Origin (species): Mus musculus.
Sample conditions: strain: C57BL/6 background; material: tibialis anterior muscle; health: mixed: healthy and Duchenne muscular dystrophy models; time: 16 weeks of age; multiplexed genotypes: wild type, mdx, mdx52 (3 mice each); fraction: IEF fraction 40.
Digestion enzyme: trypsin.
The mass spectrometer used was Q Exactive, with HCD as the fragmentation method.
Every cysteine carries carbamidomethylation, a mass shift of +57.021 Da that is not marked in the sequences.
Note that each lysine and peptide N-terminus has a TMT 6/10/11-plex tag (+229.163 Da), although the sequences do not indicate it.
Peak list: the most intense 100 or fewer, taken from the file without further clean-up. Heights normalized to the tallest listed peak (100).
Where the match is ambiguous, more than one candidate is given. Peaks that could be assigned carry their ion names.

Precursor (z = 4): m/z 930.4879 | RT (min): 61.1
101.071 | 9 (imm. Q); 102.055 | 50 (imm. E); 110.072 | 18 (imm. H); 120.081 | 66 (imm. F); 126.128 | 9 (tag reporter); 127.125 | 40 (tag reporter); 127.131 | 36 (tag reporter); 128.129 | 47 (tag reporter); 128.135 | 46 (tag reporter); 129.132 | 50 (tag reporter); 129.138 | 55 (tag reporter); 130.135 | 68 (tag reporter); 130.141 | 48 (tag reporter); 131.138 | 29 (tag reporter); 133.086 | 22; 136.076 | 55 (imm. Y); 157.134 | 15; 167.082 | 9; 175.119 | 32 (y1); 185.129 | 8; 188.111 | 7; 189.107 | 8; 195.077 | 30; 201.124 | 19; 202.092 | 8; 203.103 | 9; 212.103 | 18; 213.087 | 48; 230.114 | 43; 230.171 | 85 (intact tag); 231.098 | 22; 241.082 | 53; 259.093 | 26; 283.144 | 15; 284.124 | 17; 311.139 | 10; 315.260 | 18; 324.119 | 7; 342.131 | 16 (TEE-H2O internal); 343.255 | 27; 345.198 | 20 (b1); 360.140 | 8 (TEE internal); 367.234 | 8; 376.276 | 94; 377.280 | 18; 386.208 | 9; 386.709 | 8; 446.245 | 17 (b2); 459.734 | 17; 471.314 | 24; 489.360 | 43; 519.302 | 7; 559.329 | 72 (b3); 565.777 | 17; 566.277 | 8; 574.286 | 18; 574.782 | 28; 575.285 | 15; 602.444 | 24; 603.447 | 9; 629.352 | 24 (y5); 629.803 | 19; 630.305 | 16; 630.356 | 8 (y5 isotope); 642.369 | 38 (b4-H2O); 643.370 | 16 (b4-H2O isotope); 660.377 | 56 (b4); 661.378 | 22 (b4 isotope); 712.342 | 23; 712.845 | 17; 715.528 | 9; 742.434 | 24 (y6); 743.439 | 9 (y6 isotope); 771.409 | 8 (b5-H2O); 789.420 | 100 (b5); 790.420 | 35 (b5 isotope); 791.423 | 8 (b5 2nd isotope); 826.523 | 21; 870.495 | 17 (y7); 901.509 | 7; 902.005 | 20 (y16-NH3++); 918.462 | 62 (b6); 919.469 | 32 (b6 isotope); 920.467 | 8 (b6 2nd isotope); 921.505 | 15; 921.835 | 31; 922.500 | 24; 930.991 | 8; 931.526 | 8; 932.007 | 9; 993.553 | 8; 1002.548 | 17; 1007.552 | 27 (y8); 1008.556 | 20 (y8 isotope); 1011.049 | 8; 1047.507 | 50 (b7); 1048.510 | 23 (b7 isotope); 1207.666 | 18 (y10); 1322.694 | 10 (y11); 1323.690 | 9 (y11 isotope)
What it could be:
1) DTLTEEETQFYIAETVLAIDSIHQLGFIHR, 90%
Mods: only the fixed ones | Elemental formula: C165[13C]4H261N40[15N]O53 | Calculated monoisotopic mass: 3717.9093 Da | Mass error: +3.5 ppm | Explained intensity: 60% | Backbone bonds with an ion: 14 of 29 | Precursor neutral mass: 3717.922 Da | Residues whose order the peaks leave open: T8-I19, S21-I22, G26-H29